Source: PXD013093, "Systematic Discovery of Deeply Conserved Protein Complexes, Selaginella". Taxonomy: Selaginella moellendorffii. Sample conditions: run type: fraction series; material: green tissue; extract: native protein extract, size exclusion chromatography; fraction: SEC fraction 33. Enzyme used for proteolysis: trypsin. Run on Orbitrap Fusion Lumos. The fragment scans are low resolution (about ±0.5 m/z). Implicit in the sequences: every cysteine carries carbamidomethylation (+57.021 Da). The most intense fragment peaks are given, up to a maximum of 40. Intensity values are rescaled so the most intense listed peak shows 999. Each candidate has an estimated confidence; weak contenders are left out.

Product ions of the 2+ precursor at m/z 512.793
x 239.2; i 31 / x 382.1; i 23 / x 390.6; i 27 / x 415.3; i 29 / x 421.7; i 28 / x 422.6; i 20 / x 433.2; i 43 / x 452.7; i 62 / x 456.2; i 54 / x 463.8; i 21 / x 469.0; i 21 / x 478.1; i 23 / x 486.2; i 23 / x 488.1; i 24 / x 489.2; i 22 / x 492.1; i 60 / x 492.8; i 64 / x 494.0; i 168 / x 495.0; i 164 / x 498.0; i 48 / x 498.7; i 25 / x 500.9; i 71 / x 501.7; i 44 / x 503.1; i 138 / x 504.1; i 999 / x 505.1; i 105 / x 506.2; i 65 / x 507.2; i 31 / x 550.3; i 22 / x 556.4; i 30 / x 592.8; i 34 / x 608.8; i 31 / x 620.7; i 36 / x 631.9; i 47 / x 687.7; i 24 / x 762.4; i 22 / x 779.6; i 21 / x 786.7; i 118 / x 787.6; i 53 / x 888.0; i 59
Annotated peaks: 786.7 -> y8 | 239.2 -> b2 | 779.6 -> b8 | 504.1 -> precursor-H2O(2+) | 787.6 -> y8 iso1
First choice: HTVSSPVAVK (high)
Modifications: none
Chemical formula: C45H77N13O14
Cleavages seen: 2 of 9
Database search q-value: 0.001
Observed mass: 1023.571 Da
Residues whose order the peaks leave open: H1-T2, V3-A8, V9-K10